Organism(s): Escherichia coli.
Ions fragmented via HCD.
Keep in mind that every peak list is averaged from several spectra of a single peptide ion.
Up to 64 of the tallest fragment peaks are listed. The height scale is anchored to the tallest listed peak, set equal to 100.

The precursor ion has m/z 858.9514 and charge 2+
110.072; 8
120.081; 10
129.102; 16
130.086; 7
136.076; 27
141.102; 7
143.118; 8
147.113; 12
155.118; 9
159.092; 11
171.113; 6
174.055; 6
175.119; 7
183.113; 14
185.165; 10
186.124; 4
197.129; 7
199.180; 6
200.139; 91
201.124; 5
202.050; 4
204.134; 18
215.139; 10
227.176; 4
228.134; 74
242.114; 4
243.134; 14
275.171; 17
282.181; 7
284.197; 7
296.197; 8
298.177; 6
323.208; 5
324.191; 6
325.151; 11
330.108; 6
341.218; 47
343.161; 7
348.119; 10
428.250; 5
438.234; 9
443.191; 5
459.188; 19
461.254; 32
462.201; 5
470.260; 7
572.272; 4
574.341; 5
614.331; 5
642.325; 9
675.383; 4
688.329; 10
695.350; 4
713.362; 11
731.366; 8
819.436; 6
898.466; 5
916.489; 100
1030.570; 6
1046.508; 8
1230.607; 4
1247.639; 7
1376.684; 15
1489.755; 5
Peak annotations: 147.113 = y1, 204.134 = y2, 275.171 = y3, 461.254 = y4, 574.341 = y5, 675.383 = y6, 819.436 = y8, 916.489 = y9, 1247.639 = y11, 1376.684 = y12, 228.134 = b2, 341.218 = b3, 470.260 = b4, 688.329 = b5, 898.466 = b7, 129.102 = y1-H2O, 130.086 = y1-NH3, 186.124 = y2-H2O, 1230.607 = y11-NH3, 323.208 = b3-H2O, 324.191 = b3-NH3, 200.139 = a2, 197.129 = internal TI-H2O, 199.180 = internal LI-CO, 215.139 = internal TI, 227.176 = internal LI, 242.114 = internal PGS, 243.134 = internal IE, 330.108 = internal EW[Dioxidation]-H2O, 343.161 = internal PGST, 348.119 = internal EW[Dioxidation], 642.325 = internal PGSTIW, 159.092 = imm W
Peptide: NLIEW[Dioxidation]LPGSTIWAGK
Estimated confidence: high
Modifications: dioxidation on W5
Elemental formula: C80H121N19O23
From protein: Maltoporin (lamB, P02943)
Species: Escherichia coli